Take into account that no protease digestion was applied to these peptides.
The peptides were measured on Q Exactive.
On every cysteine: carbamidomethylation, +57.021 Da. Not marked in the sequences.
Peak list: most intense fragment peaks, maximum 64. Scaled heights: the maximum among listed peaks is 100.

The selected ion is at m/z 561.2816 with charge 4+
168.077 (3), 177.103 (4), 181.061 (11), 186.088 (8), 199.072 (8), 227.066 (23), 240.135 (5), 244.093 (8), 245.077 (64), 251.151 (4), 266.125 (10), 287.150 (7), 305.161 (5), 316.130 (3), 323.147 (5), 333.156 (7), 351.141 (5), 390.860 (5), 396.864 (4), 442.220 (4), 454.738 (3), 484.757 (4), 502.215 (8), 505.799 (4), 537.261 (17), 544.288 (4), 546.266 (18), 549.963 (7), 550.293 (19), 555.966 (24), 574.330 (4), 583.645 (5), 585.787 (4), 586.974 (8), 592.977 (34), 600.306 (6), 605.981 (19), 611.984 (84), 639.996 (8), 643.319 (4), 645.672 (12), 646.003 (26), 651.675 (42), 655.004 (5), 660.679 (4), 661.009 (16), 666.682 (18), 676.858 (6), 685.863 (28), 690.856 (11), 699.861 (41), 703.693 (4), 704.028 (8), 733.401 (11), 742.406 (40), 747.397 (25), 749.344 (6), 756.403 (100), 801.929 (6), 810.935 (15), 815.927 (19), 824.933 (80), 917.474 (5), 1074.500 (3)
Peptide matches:
1. EKEDRRYNPPIIHQGFQD	near certain
Modifications: none
Formula: C98H148N30O31
Error: +2.1 ppm
Bond coverage: 11 of 17
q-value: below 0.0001
Protein's organism: Mus musculus
What each peak is: 186.088 (internal QG), 240.135 (b2-18), 244.093 (y2-18), 245.077 (y2-17), 251.151 (internal IH), 266.125 (internal HQ), 323.147 (internal HQG), 333.156 (internal QGF), 396.864 (b9^3+), 502.215 (b4), 537.261 (b8-18^2+), 546.266 (b8^2+), 550.293 (b13^3+), 585.787 (b9-18^2+), 592.977 (b14^3+), 611.984 (b15^3+), 643.319 (b10^2+), 661.009 (b16^3+), 690.856 (b11-18^2+), 699.861 (b11^2+), 703.693 (b17^3+), 704.028 (b17^3+ iso1), 747.397 (b12-18^2+), 756.403 (b12^2+), 815.927 (b13-18^2+), 824.933 (b13^2+), 917.474 (b15^2+), 1074.500 (b8-17)